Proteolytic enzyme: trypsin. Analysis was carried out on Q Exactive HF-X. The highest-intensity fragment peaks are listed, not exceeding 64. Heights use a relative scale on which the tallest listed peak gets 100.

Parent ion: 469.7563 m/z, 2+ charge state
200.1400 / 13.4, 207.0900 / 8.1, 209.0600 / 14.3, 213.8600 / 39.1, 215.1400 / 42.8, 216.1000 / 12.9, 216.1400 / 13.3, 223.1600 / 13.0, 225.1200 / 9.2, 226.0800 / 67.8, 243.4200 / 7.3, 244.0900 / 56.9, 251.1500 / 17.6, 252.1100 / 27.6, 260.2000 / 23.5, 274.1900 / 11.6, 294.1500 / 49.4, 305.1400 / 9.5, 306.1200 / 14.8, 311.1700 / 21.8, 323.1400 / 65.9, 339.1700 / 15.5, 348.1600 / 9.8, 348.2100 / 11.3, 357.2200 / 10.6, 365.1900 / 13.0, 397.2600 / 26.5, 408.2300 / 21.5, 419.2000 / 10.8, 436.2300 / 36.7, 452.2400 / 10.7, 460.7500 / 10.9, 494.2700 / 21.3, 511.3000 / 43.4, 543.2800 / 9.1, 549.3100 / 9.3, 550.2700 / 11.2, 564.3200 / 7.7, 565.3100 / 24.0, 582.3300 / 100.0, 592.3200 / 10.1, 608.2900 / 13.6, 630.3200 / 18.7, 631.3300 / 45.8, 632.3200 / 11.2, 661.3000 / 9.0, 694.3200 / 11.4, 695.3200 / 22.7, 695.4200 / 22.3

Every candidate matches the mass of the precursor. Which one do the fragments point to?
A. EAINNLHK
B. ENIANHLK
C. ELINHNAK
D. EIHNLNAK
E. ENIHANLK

Best fit: B

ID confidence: secure
What each peak is:
a2+ 216.1000
b2-H2O+ 226.0800
b2+ 244.0900
int. HL 251.1500
int. NH 252.1100
y2+ 260.2000
b3-H2O+ 339.1700
y6++ 348.2100
y3+ 397.2600
int. IANH 436.2300
p-H2O++ 460.7500
y4-NH3+ 494.2700
y4+ 511.3000
y5-NH3+ 565.3100
y5+ 582.3300
b6-H2O+ 661.3000
y6+ 695.4200